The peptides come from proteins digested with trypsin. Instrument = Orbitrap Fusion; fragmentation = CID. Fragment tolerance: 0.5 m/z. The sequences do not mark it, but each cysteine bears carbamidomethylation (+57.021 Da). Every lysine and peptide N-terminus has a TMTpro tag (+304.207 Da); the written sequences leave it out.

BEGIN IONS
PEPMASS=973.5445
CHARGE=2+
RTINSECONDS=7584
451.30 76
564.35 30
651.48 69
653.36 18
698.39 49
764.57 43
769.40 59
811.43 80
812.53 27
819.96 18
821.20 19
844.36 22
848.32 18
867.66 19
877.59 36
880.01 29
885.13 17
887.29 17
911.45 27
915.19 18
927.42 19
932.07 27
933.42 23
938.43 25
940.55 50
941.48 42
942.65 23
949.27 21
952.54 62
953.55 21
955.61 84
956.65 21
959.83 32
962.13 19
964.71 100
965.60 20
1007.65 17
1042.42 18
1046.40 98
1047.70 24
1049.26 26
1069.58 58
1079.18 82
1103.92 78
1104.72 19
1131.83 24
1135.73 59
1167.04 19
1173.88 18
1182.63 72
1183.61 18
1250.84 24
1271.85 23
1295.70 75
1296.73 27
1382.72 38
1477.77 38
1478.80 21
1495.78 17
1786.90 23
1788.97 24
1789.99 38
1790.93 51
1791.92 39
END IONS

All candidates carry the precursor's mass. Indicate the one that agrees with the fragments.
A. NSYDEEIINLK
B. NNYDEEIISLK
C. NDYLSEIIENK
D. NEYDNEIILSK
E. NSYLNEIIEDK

B = NNYDEEIISLK. Per candidate, the matched b and y ions number 6 for A, 14 for B, 4 for C, 9 for D and 3 for E.

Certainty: very high, 99%
What each peak is:
mz,ion
451.30,y1+
564.35,y2+
651.48,y3+
764.57,y4+
877.59,y5+
1135.73,y7+
1250.84,y8+
811.43,b4+
940.55,b5+
1069.58,b6+
1182.63,b7+
1295.70,b8+
1382.72,b9+
1495.78,b10+
1477.77,b10-H2O+
964.71,precursor-H2O++
812.53,b4+ 13C
1183.61,b7+ 13C
1296.73,b8+ 13C